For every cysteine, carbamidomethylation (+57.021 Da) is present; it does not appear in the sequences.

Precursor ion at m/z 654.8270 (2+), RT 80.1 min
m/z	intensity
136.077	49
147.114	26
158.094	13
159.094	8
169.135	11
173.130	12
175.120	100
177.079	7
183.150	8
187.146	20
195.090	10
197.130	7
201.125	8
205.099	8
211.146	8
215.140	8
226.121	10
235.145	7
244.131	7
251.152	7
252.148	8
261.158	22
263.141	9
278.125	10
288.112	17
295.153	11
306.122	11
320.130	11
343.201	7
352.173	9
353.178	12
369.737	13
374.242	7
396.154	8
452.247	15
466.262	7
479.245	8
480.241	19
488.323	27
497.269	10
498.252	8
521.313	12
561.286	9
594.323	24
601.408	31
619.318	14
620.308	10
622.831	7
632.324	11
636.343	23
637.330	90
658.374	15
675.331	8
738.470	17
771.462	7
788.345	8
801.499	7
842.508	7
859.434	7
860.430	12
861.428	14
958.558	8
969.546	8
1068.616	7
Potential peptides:
1) FGDM(+15.99)ALHFLNK	0.90
Modifications: oxidation on M4
Explained intensity: 14%
Cleavages seen: 8 of 10
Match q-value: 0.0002
Source protein: T-complex protein 1 subunit theta (791084, A1YM11)
Location: 297-307
Protein's organism: Bombyx mori
Fragment annotation:
147.114 → y1
261.158 → y2
658.374 → y5
521.313 → y4
320.130 → b3
788.345 → b7
205.099 → b2
771.462 → y6
622.831 → p-CH4SO²⁺
374.242 → y3
244.131 → y2-NH3

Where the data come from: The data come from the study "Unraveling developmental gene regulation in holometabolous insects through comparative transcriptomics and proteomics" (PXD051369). The origin of the sample is Bombyx mori. Experimental condition: material: whole animal; time: egg, freshly laid (white); stage: egg. Peptides were generated by digestion with trypsin. Run on Orbitrap Exploris 480, fragmented with HCD.